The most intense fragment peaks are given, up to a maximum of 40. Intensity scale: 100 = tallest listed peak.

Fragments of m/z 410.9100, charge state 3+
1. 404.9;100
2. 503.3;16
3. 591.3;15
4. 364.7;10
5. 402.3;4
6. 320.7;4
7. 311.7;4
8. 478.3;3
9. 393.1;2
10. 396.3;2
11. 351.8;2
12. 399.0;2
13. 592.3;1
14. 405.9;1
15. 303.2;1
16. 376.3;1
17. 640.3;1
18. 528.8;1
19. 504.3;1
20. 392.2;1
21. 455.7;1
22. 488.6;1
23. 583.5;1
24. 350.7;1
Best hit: [+229.1629]-TFLHTVQR
Probability: 99%
PTMs: a TMT 6/10/11-plex tag on the N-terminus; Calculated monoisotopic mass: 1229.7083 Da; Bonds covered: 4 of 7; Protein match: Inner centromere protein (INCENP, Q9NQS7); Order not fixed by the main ion series: T1-F2, V6-R8
Peak assignments:
1. 404.9;100 = prec-H2O+++
2. 503.3;16 = y4
3. 591.3;15 = b3
4. 364.7;10 = b4++
5. 402.3;4 = y3
6. 320.7;4 = y5++
7. 311.7;4 = y5-H2O++
8. 478.3;3 = b2
9. 393.1;2 = ?
10. 396.3;2 = ?
11. 351.8;2 = ?
12. 399.0;2 = ?
13. 592.3;1 = b3 isotope
14. 405.9;1 = ?
15. 303.2;1 = ?
16. 376.3;1 = ?
17. 640.3;1 = ?
18. 528.8;1 = ?
19. 504.3;1 = y4 isotope
20. 392.2;1 = ?
21. 455.7;1 = ?
22. 488.6;1 = ?
23. 583.5;1 = ?
24. 350.7;1 = ?

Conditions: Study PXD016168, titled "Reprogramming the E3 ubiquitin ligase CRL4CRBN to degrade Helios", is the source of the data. Species: Homo sapiens. Conditions of this sample: run type: fraction series; strain: Jurkat; material: cells; health: T-cell acute lymphoblastic leukemia cell line; time: 4 hours; tmt channels: vehicle (DMSO) x3, ALV1 1 µM, ALV2 1 µM; fraction: 5. Proteins were cut into peptides with trypsin. The fragmentation method was CID, and the measurements were made on Orbitrap Fusion Lumos. MS2 resolution: low (0.5 m/z tolerance).